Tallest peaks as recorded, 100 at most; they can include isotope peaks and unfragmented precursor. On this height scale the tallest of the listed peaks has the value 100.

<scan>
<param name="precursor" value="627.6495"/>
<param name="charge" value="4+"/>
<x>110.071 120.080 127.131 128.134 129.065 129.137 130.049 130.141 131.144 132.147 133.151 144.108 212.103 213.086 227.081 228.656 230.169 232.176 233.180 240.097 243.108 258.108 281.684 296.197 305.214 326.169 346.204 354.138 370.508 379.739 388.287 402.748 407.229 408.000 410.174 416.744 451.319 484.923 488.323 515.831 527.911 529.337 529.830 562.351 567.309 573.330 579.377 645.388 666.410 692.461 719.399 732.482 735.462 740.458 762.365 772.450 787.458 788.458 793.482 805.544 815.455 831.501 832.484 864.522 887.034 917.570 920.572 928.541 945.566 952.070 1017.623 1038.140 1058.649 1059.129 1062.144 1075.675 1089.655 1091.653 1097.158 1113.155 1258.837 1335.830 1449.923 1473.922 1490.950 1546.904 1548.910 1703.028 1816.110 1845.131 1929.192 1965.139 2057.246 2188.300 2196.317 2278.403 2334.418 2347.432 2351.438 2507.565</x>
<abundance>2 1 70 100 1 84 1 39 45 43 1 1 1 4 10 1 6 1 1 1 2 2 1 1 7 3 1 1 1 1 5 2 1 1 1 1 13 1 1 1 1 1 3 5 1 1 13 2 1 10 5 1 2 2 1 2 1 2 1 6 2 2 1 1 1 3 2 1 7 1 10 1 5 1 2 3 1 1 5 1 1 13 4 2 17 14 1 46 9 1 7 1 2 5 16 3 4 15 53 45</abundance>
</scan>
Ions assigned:
m/z 451.319: y1+ +K[TMTpro]
m/z 579.377: y2+ +Q
m/z 692.461: y3+ +L
m/z 805.544: y4+ +I
m/z 920.572: y5+ +D
m/z 1017.623: y6+ +P
m/z 1449.923: y7+ +K[TMTpro]
m/z 719.399: b3+ +[TMTpro]-REE
m/z 832.484: b4+ +L
m/z 416.744: b4++
m/z 945.566: b5+ +L
m/z 1058.649: b6+ +I
m/z 529.830: b6++
m/z 1490.950: b7+ +K[TMTpro]
m/z 1703.028: b9+ +PD
m/z 1816.110: b10+ +I
m/z 1929.192: b11+ +L
m/z 2057.246: b12+ +Q
m/z 562.351: y2-NH3+
m/z 573.330: b2-NH3+
m/z 815.455: b4-NH3+
m/z 928.541: b5-NH3+
m/z 1473.922: b7-NH3+
m/z 917.570: a5+
m/z 2507.565: precursor+
m/z 326.169: PDI internal
m/z 567.309: PDILQ internal
m/z 645.388: K[TMTpro]PD internal
m/z 305.214: intact tag
m/z 127.131: reporter
m/z 128.134: reporter
m/z 129.137: reporter
m/z 130.141: reporter
m/z 131.144: reporter
m/z 132.147: reporter
m/z 133.151: reporter
Proposed peptide: [TMTpro]-REELLIK[TMTpro]PDILQK[TMTpro]
Estimated probability: 99%
Runners-up: none in contention
Modifications: a TMTpro tag on the N-terminus, a TMTpro tag on K7 and a TMTpro tag on K13; Elemental formula: C96[13C]21H202N22[15N]6O30; Mass error: +0.8 ppm; Matched intensity: 74%; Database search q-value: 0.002

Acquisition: The digest was prepared with trypsin. Spectra from Orbitrap Exploris 480. Multiply charged fragments may be listed at their singly charged m/z, since the data were charge-deconvoluted.